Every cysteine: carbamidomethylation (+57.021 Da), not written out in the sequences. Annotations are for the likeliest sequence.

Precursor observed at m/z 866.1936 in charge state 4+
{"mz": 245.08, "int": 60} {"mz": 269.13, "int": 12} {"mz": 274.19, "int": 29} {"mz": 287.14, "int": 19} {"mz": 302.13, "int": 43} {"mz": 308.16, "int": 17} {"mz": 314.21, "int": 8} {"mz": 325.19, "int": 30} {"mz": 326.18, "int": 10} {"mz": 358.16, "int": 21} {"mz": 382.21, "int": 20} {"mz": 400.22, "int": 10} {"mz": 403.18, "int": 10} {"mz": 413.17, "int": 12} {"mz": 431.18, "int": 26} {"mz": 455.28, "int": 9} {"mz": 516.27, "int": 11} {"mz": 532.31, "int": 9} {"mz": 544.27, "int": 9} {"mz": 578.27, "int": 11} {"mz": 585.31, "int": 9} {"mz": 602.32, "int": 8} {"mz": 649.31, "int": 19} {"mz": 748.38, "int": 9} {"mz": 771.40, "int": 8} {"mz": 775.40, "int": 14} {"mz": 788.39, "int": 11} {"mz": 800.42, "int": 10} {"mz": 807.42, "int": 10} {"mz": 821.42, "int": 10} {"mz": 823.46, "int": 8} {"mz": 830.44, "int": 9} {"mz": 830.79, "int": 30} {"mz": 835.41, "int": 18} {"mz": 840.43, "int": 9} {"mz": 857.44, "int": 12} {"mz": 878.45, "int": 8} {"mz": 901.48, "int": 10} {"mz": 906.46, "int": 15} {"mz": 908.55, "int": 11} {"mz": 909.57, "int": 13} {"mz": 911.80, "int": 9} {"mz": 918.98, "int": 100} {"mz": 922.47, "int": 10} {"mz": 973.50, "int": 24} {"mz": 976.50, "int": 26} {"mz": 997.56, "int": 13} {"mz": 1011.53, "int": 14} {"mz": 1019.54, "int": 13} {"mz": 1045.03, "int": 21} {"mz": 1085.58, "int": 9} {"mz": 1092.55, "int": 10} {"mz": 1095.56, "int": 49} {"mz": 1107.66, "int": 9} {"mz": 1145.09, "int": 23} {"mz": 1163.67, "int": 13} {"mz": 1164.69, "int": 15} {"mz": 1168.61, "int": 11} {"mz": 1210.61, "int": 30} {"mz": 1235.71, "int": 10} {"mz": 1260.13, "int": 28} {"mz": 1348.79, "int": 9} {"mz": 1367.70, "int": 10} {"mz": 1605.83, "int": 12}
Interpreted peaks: 269.13 is int GQT-H2O | 287.14 is int GQT | 302.13 is b3 | 314.21 is int TIV | 358.16 is int DEL | 400.22 is int LGQT | 403.18 is a4 | 413.17 is b4-H2O | 431.18 is b4 | 516.27 is a5 | 544.27 is b5 | 840.43 is y23 3+ | 911.80 is y25 3+ | 918.98 is y17 2+ | 973.50 is y27 3+ | 976.50 is y18 2+ | 1045.03 is y19 2+ | 1092.55 is y30 3+ | 1095.56 is y20 2+ | 1145.09 is y21 2+ | 1210.61 is y22 2+ | 1260.13 is y23 2+
Ranking: {"SVDELGQTIVMVTHDPVAASYADRVLYLADGR": 0.90}
PTMs: none | Molecular formula: C151H241N41O50S | Bonds covered: 12 of 31 | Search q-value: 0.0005 | Organism: Streptomyces peucetius | Measured neutral mass: 3460.745 Da

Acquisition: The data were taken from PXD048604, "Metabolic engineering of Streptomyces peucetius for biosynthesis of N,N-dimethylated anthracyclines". The origin of the sample is Streptomyces peucetius subsp. caesius. Digestion enzyme: trypsin. Instrument: Q Exactive HF, HCD.